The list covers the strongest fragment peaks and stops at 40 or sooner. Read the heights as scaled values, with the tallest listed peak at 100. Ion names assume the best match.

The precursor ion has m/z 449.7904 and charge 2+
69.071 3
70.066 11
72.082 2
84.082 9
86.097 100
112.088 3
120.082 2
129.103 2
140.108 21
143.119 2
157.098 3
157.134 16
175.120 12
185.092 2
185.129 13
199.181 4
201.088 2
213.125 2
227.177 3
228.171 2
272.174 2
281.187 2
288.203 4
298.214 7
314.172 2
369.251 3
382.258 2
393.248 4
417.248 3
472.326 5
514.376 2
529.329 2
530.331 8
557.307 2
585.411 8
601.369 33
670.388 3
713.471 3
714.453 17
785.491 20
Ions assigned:
175.120: y_1
288.203: y_2
472.326: y_3
585.411: y_4
714.453: y_5
785.491: y_6
393.248: y_6^2
185.129: b_2
314.172: b_3
157.134: a_2
201.088: internal AE
298.214: internal LK[+56.0262]
86.097: immonium L/I
112.088: immonium R-NH3
Peptide: IAELK[+56.0262]LR (0.90)
PTMs: propionylation on K5 | Molecular formula: C41H75N11O11 | Monoisotopic mass: 897.5648 Da | Precursor mass error: +1.7 ppm | Explained intensity: 62% | Cleavages seen: 6 of 6 | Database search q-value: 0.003 | Source protein: Small glutamine-rich tetratricopeptide repeat-containing protein alpha (SGTA, O43765) | Species: Homo sapiens | Measured neutral mass: 897.566 Da | Order not fixed by the main ion series: none

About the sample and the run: Material from Homo sapiens was analysed. Recorded for this sample: strain: U2OS; material: cells (histone gel bands from total extract). The sample was digested using trypsin. Instrument: Q Exactive HF, HCD.